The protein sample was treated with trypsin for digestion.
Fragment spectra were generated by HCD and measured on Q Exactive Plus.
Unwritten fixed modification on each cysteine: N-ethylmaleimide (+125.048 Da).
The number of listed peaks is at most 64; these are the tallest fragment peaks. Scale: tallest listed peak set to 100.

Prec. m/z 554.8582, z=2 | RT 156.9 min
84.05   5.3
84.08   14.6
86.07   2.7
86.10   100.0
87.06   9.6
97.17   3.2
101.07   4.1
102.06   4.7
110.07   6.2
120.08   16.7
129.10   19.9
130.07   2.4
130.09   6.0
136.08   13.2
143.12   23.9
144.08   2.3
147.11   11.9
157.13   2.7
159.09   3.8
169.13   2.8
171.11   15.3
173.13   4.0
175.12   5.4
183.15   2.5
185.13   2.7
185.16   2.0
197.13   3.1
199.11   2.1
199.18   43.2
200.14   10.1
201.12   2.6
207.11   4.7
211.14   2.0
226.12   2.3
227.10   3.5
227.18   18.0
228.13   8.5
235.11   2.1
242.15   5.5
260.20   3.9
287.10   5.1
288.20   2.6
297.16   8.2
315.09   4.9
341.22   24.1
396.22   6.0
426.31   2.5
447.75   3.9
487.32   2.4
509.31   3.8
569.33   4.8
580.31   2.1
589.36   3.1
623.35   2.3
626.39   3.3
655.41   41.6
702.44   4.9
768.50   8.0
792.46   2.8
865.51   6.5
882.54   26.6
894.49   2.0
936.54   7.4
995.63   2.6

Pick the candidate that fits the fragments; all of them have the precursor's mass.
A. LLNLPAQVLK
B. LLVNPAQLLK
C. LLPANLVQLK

(A)
Matched b and y ions per candidate: 9 for A, 5 for B and 7 for C.

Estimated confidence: 0.99
What each peak is: {"imm Q-NH3": 84.05, "imm K-NH3": 84.08, "imm L/I": 86.10, "imm N": 87.06, "imm Q": 101.07, "y1-H2O": 129.10, "y1-NH3": 130.09, "y1": 147.11, "internal-LP-CO": 183.15, "a2": 199.18, "internal-LN-CO": 200.14, "internal-LP": 211.14, "b2": 227.18, "internal-LN": 228.13, "y2": 260.20, "internal-PAQ": 297.16, "b3": 341.22, "internal-NLPA": 396.22, "y4": 487.32, "internal-PAQVL": 509.31, "y6": 655.41, "y7": 768.50, "y8-NH3": 865.51, "y8": 882.54, "y9": 995.63}
Apparently also in the isolation window: AVAYLSEIIK, 2+, precursor 553.83. Ions: b2 171.11, b3 242.15, y5 589.36, y6 702.44, y8 936.54